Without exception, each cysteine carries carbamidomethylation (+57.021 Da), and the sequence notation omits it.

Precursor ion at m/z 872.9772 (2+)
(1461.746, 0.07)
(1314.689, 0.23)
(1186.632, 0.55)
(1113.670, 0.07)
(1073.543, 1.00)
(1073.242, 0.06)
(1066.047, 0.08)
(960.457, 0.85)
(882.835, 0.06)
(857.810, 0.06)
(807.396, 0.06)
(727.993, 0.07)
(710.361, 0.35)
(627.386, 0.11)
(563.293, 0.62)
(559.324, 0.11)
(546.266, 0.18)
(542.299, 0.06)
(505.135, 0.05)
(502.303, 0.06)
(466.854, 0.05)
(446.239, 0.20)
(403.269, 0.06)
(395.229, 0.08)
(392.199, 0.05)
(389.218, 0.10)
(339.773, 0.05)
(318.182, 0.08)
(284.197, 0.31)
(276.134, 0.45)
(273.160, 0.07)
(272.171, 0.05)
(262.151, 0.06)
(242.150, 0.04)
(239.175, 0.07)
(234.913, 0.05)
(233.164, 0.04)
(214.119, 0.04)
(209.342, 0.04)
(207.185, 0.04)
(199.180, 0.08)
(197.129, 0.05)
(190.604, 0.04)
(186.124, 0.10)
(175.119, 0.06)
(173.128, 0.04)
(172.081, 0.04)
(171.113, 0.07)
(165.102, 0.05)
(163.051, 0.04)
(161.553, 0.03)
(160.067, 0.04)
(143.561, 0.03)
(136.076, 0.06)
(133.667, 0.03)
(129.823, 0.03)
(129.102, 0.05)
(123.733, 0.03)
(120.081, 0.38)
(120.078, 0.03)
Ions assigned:
175.119,y1
262.151,y2
563.293,y5
710.361,y6
960.457,y8
1073.543,y9
1186.632,y10
1314.689,y11
1461.746,y12
171.113,b2
284.197,b3
559.324,b5
546.266,y5-NH3
542.299,b5-NH3
242.150,int QL
276.134,int FQ
318.182,int GLF
389.218,int LFQ
446.239,int GLFQ
502.303,int LFQL
120.081,Imm-F
136.076,Imm-Y
Best match: IGLFQLLSYFPGFSR, 99%
Modified residues: none | Formula: C86H125N19O20 | Intensity explained: 74% | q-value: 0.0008 | Source protein: Undecaprenyl-diphosphatase (uppP, B5Y9K7) | Protein positions: 149-163 | Observed mass: 1743.940 Da | Stretches of unproven order: I1-G2, S8-Y9, P11-F13

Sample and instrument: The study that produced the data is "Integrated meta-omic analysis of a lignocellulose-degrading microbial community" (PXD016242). Sample details: organism: SEM1b microbial consortium (Ruminiclostridium thermocellum, Coprothermobacter proteolyticus, Methanothermobacter thermautotrophicus and others); material: cells from culture; medium: spruce cellulose medium; time: 13 h. Digest: trypsin. These are HCD spectra acquired on Q Exactive.